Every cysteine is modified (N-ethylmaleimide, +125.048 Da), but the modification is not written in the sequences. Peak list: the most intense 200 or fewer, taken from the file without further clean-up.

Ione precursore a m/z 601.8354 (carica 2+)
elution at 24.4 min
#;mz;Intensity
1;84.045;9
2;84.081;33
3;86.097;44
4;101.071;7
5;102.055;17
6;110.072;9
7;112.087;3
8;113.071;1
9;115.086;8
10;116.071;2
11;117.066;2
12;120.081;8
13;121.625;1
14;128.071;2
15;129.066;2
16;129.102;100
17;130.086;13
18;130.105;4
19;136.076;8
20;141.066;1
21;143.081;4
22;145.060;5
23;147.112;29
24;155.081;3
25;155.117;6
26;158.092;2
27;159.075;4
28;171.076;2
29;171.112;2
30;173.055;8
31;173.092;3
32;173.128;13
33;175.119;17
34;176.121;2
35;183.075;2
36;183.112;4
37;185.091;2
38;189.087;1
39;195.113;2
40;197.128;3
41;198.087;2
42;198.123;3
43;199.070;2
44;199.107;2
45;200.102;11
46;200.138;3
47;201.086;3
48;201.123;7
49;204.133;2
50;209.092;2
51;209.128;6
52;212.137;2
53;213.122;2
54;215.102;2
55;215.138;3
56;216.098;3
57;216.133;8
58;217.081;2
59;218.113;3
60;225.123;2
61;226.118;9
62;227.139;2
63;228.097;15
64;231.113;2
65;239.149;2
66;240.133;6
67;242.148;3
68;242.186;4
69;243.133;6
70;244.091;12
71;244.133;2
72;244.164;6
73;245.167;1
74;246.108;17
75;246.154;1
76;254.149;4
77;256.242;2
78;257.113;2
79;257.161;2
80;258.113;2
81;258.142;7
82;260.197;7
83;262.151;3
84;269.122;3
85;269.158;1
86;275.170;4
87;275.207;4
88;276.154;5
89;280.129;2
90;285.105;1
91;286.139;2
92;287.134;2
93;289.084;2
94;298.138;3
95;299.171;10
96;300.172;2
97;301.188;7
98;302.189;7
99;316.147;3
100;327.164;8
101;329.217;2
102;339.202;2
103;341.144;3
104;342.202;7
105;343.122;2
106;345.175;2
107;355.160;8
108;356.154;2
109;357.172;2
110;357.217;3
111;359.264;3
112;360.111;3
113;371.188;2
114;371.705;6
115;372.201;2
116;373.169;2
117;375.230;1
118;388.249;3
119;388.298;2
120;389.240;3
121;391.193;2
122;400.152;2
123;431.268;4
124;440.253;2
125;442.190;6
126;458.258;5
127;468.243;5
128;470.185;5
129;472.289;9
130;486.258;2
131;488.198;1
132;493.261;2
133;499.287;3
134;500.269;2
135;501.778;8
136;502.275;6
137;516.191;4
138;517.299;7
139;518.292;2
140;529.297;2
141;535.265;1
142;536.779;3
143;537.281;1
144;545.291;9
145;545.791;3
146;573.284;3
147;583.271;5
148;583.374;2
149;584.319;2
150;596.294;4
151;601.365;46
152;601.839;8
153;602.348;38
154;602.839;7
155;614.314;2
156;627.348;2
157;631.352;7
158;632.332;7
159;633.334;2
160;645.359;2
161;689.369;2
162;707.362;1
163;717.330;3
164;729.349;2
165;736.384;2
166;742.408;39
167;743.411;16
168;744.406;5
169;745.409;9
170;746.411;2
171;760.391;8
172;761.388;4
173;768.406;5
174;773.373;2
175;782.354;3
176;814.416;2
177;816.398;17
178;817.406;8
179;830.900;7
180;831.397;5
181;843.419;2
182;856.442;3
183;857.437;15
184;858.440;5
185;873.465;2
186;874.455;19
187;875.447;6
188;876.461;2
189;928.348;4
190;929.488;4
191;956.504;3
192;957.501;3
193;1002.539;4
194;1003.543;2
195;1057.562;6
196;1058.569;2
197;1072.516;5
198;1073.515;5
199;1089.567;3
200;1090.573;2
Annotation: 147.112 [y1 +K] | 276.154 [y2 +E] | 389.240 [y3 +L] | 517.299 [y4 +Q] | 632.332 [y5 +D] | 745.409 [y6 +I] | 874.455 [y7 +E] | 1002.539 [y8 +K] | 501.778 [y8^2] | 1089.567 [y9 +S] | 545.291 [y9^2] | 201.123 [b2 +LS] | 329.217 [b3 +K] | 458.258 [b4 +E] | 814.416 [b7 +IDQ] | 129.102 [y1-H2O] | 130.086 [y1-NH3] | 258.142 [y2-H2O] | 499.287 [y4-H2O] | 500.269 [y4-NH3] | 614.314 [y5-H2O] | 856.442 [y7-H2O] | 857.437 [y7-NH3] | 493.261 [y8-NH3^2] | 536.779 [y9-NH3^2] | 183.112 [b2-H2O] | 440.253 [b4-H2O] | 173.128 [a2] | 327.164 [internal SKE-H2O] | 345.175 [internal SKE] | 486.258 [internal KEID] | 84.045 [imm(E-H2O)] | 84.081 [imm(K-NH3)] | 86.097 [imm(L/I)] | 101.071 [imm(Q)] | 102.055 [imm(E)] | 130.105 [y1-H2O+i] | 502.275 [y8^2+i] | 537.281 [y9-NH3^2+i] | 545.791 [y9^2+i] | 633.334 [y5+i] | 746.411 [y6+i] | 858.440 [y7-NH3+i] | 1003.543 [y8+i] | 1090.573 [y9+i]
Rank 1: LSKEIDQLEK - 0.99
PTMs: none
Formula: C52H91N13O19
Error: +0.7 ppm
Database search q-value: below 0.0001
From protein: Mitofusin-1 (Mfn1, Q8R4Z9)
Position in protein: 698-707
Taxon: Rattus norvegicus
Observed mass: 1201.656 Da
Residues whose order the peaks leave open: none

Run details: This one is from Rattus norvegicus. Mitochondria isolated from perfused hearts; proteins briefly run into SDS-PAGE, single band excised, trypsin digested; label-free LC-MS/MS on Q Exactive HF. Recorded for this sample: material: cardiac mitochondria; treatment: ex vivo ischemia-reperfusion; medium: hyperglycemic Krebs-Henseleit buffer. Enzyme used for proteolysis: trypsin. Data were collected on Q Exactive HF.